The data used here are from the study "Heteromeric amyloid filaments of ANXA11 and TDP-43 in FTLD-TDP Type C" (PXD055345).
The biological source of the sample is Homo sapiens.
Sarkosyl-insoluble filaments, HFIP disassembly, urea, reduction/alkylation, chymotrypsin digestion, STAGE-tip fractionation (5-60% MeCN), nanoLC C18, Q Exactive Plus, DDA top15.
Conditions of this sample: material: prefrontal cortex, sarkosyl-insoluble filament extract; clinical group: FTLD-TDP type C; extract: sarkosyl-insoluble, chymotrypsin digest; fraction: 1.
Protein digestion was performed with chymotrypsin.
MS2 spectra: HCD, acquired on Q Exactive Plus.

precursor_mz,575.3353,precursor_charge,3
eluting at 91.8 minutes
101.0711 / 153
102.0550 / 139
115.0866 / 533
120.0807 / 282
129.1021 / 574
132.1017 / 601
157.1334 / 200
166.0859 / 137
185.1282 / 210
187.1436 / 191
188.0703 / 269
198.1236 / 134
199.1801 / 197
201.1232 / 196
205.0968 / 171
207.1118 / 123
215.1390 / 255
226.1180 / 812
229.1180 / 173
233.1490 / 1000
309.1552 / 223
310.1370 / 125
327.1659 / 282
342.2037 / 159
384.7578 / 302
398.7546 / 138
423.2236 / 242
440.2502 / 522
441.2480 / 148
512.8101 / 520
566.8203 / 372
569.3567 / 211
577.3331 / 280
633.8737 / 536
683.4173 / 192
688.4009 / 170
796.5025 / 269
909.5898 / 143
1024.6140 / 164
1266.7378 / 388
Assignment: KQNKIAILDIEPQTL
Confidence in the match: confident, 99%
Mods: none | Monoisotopic mass: 1722.9880 Da | Intensity explained: 67% | Cleavages seen: 8 of 14 | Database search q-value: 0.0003 | From protein: 55 kDa erythrocyte membrane protein (MPP1, Q00013) | Residues: 371-385 | Species: Homo sapiens | Measured neutral mass: 1722.984 Da | Specificity: one end was not made by the enzyme | Order taken from the database: K1-A6, P12-Q13
Peak labels: y2 233.1490 | internal PQ 226.1180 | y1 132.1017 | b11²⁺ 633.8737 | y4-H2O 440.2502 | b9²⁺ 512.8101 | b11 1266.7378 | b2-H2O²⁺ 120.0807 | internal PQT 327.1659 | b7 796.5025 | y2-H2O 215.1390 | internal PQT-H2O 309.1552 | b10²⁺ 569.3567 | internal IA 185.1282 | internal IA-CO 157.1334 | internal LD-CO 201.1232 | b6 683.4173 | internal LD 229.1180 | b9 1024.6140 | internal ILD 342.2037 | Q immonium 101.0711 | b8 909.5898 | E immonium 102.0550 | b7²⁺ 398.7546 | internal PQ-CO 198.1236